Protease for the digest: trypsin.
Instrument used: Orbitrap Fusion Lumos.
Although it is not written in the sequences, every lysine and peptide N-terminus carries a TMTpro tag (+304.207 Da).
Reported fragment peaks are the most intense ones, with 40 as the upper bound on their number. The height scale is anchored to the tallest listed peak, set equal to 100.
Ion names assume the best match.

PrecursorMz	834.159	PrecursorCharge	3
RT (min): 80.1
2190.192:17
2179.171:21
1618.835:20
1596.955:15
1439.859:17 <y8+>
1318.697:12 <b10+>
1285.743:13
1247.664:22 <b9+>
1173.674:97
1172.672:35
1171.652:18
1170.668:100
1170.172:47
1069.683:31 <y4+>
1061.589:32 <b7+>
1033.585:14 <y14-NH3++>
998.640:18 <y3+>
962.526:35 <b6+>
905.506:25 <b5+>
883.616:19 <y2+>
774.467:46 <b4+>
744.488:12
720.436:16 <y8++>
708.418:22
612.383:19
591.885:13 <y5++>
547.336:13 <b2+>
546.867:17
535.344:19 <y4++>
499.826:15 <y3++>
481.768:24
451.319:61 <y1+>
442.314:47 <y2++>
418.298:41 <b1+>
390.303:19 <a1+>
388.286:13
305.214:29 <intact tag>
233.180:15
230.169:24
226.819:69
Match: IT[Formyl]LNMGVGEAIADKK
Chance of being right: 90%
Modifications: formylation on T2
Matched intensity: 48%
Bond coverage: 12 of 14
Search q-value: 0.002
Stretches of unproven order: L3-N4, G8-E9